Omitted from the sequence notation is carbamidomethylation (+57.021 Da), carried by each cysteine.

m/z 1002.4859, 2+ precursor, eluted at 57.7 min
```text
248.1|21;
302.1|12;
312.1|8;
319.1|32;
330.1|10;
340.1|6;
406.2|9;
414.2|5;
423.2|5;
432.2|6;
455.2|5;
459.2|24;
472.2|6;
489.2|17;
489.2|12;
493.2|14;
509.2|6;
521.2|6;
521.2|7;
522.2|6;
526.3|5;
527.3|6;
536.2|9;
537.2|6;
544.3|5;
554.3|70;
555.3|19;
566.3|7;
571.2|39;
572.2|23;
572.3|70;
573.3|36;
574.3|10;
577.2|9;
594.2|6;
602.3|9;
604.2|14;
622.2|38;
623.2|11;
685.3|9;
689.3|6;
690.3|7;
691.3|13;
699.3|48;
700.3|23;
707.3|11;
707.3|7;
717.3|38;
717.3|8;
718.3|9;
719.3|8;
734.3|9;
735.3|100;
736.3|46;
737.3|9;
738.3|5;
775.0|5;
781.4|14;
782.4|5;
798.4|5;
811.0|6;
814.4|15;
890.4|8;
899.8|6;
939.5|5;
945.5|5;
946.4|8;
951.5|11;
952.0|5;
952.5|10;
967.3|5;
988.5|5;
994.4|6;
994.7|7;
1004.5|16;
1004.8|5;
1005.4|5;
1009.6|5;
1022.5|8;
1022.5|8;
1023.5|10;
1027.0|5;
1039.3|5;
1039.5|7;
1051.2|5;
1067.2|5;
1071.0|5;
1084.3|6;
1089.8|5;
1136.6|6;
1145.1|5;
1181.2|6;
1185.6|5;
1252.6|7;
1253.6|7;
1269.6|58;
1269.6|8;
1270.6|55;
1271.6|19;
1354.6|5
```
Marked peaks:
248.1 → y2
319.1 → y3
432.2 → y4
489.2 → y5
602.3 → y6
699.3 → y7
1269.6 → y13
459.2 → b4
572.3 → b5
735.3 → b6
946.4 → b9
302.1 → y3-NH3
414.2 → y4-H2O
472.2 → y5-NH3
1252.6 → y13-NH3
340.1 → b3-H2O
554.3 → b5-H2O
717.3 → b6-H2O
330.1 → a3
544.3 → a5
707.3 → a6
814.4 → y8 or b7-H2O
555.3 → b5-H2O isotope
700.3 → y7 isotope
736.3 → b6 isotope
Proposed peptide: ELDTLYPGGPFDPLGLAND, 0.99
Mods: none; Elemental formula: C91H134N20O31; Calculated monoisotopic mass: 2002.9524 Da; Precursor error: +2.4 ppm; Bonds covered: 10 of 18; Precursor neutral mass: 2002.957 Da; Order not shown by the fragments: E1-T4, P7-G9, P10-D12, N18-D19

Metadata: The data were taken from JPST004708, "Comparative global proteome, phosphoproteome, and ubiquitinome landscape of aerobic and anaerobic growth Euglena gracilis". The sample under study is from Euglena gracilis. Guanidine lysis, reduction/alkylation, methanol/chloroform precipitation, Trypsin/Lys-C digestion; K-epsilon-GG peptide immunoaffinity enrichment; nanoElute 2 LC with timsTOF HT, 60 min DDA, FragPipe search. Experimental condition: strain: NIES-48; material: cells; treatment: aerobic; medium: nitrogen-free modified Cramer-Myers medium pH 3.5; extract: K-epsilon-GG ubiquitin remnant peptide enrichment; method: timsTOF HT, 60 min gradient, DDA. Digestion enzyme: trypsin. Fragment masses are of low resolution, good to about 0.5 m/z.